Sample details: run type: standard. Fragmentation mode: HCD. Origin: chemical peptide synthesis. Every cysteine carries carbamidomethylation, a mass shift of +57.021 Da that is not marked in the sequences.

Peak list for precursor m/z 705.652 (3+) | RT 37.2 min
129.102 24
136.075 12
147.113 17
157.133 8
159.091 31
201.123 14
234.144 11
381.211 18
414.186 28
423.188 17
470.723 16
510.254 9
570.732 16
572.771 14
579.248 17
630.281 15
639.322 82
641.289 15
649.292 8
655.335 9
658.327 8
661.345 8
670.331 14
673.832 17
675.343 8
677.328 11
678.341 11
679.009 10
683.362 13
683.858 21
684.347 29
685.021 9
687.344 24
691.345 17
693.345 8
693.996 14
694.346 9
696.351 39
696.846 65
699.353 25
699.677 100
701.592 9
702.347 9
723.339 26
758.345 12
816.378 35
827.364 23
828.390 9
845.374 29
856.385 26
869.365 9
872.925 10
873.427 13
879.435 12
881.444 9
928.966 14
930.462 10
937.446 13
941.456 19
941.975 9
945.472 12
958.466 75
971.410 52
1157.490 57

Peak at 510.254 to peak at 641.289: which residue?
The peaks are 131.035 apart, matching methionine (M) with residue mass 131.040.

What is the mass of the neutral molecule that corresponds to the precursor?
2113.934 Da = 3 × (m/z − 1.00728).

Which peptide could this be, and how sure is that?
ERGGTEQSLWDSQMEFSK (high, 99%)

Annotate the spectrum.
m/z 129.102: y(1)-H2O
m/z 147.113: y(1)
m/z 159.091: Imm-W
m/z 234.144: y(2)
m/z 381.211: y(3)
m/z 414.186: b(8)-H2O++
m/z 423.188: b(8)++
m/z 470.723: b(9)-H2O++
m/z 510.254: y(4)
m/z 570.732: y(9)-NH3++
m/z 572.771: b(10)++
m/z 579.248: y(9)++
m/z 630.281: b(6)
m/z 641.289: y(5)
m/z 758.345: b(7)
m/z 827.364: b(8)-H2O
m/z 845.374: b(8)
m/z 856.385: y(7)
m/z 930.462: a(9)
m/z 958.466: b(9)
m/z 971.410: y(8)
m/z 1157.490: y(9)

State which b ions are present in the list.
b6, b7, b8, b9 and b10.

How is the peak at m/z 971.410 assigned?
The peak at m/z 971.410 belongs to y(8), i.e. the last 8 residues (DSQMEFSK), charge 1+.

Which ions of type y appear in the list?
y1, y2, y3, y4, y5, y7, y8 and y9.